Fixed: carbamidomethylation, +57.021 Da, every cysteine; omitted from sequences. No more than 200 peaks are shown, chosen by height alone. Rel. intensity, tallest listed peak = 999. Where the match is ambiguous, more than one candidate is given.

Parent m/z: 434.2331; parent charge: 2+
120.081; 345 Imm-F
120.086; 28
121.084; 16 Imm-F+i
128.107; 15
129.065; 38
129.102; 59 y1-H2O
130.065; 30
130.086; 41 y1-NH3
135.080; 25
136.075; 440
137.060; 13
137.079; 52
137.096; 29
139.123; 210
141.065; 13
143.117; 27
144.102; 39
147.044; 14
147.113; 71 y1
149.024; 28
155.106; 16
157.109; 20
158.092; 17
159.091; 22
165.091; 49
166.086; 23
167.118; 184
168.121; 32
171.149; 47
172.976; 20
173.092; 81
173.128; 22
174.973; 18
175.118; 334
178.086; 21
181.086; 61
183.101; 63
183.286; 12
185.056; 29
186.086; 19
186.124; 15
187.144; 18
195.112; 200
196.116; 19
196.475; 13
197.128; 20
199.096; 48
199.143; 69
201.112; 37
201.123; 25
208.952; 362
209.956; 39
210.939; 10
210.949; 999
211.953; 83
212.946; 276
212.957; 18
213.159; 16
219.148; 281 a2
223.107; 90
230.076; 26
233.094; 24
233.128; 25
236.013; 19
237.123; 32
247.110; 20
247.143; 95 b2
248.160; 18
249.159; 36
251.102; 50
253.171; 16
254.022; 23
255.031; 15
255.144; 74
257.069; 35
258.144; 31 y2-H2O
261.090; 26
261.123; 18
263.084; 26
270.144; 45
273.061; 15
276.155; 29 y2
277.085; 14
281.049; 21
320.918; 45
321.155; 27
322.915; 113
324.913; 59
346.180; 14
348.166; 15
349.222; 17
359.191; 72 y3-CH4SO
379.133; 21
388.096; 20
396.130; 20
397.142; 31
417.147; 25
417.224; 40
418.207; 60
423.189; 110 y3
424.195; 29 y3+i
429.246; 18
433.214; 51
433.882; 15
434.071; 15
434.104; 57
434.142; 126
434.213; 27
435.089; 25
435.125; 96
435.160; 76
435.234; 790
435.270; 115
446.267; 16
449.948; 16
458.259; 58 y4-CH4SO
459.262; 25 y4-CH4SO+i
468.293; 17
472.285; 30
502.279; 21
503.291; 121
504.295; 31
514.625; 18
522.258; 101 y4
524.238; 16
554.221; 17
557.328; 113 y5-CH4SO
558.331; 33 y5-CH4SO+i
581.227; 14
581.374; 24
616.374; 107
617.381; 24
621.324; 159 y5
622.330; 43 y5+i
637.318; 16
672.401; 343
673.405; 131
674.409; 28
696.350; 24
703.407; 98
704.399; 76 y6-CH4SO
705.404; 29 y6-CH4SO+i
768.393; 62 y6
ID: VFVVM[Oxidation]EK - 99%
Monoisotopic mass: 866.4572 Da | Error: -6.4 ppm | Intensity explained: 19% | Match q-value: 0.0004
Probably co-isolated: YSLGTGIR [z=2] - y1 175.118, b2 251.102, y4 446.267, y5 503.291, y6 616.374, y7 703.407

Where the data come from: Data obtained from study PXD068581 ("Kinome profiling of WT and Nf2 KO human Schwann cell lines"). Organism(s): Homo sapiens. Conditions of this sample: strain: hTERT ipn02.3 2lambda Schwann cell line; material: cultured Schwann cells; genotype: NF2 knockout; clone: NF2 knockout clone 3; medium: DMEM with 10% fetal bovine serum; extract: multiplexed kinase inhibitor bead (MIB) enrichment. enzyme=trypsin. MS2 spectra: HCD, acquired on Q Exactive HF.